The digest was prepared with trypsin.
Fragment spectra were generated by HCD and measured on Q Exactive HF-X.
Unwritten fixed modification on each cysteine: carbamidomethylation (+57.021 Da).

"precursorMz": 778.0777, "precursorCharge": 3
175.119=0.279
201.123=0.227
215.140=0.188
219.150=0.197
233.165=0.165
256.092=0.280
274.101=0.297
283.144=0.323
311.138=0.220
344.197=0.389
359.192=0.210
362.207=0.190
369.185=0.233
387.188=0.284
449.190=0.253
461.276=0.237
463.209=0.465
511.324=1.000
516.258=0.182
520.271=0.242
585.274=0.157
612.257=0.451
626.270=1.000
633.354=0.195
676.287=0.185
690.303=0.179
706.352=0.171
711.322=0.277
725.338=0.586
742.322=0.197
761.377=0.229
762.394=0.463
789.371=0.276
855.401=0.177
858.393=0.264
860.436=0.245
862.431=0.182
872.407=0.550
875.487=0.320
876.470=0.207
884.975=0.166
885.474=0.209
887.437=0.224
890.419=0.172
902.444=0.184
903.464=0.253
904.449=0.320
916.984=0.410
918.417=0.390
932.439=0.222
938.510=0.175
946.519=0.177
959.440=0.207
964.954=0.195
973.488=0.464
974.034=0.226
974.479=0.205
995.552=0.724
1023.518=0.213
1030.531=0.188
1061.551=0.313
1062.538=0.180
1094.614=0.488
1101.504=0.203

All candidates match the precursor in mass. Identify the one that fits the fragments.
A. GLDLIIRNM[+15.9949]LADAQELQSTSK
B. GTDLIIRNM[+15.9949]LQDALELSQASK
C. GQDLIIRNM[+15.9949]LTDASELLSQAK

GTDLIIRNM[+15.9949]LQDALELSQASK, labeled B. Tally of matched b and y ions: 0 for A, 11 for B and 4 for C.

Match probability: 99%
Peak annotations: {"256.092": "b3-H2O", "274.101": "b3", "359.192": "a4", "387.188": "b4", "520.271": "y5", "633.354": "y6", "762.394": "y7", "860.436": "y15^2+", "875.487": "y8", "884.975": "y16-CH4SO^2+", "885.474": "y16-CH4SO^2+ isotope", "916.984": "y16^2+", "946.519": "y9", "1030.531": "b9", "1061.551": "y10"}